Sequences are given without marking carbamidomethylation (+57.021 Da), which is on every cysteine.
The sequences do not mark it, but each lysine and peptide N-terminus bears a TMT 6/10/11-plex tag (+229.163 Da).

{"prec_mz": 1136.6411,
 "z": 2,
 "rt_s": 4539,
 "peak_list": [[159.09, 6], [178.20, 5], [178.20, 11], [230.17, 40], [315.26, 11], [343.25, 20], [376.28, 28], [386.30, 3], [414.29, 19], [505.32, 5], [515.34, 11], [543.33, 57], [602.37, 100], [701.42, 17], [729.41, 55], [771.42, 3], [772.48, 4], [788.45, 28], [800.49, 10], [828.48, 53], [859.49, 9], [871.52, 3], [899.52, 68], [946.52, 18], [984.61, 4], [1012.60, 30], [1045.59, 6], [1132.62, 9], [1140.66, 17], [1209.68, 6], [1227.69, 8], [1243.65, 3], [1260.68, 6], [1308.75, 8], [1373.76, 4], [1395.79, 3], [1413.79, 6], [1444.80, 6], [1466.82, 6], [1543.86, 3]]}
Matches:
  LAEWVAIQSVSAWPEK, firm
Modified residues: only the fixed ones
Error: +0.3 ppm
Explained intensity: 97%
Bonds covered: 15 of 15
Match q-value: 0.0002
Species: Mus musculus
Neutral mass: 2271.268 Da
Residues whose order the peaks leave open: none
Peaks accounted for: {"y3": 602.37, "b6": 899.52, "b3": 543.33, "b4": 729.41, "b5": 828.48, "cleaved tag": 230.17, "b7": 1012.60, "y1": 376.28, "y4": 788.45, "b1": 343.25, "b2": 414.29, "y6": 946.52, "a4": 701.42, "b8": 1140.66, "a1": 315.26, "a3": 515.34, "a5": 800.49, "y8": 1132.62, "y5": 859.49, "b10-H2O": 1308.75, "b9": 1227.69, "y11": 1444.80, "y9": 1260.68, "b9-H2O": 1209.68, "b11": 1413.79, "b12-H2O": 1466.82, "y7": 1045.59, "immonium W": 159.09, "y2": 505.32, "a7": 984.61, "y10": 1373.76, "a2": 386.30, "y9-NH3": 1243.65, "a6": 871.52, "y4-NH3": 771.42, "y12": 1543.86, "b11-H2O": 1395.79}

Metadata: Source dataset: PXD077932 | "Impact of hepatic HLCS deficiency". Sample: Mus musculus. Conditions of this sample: run type: fraction series; material: liver; genotype: Hlcs floxed; time: 24 h fasted; tmt mix: eGFP-injected control and iCre-injected Hlcs liver knockout; fraction: 12. Proteolytic enzyme: trypsin. Spectra were recorded on Orbitrap Fusion Lumos using HCD fragmentation.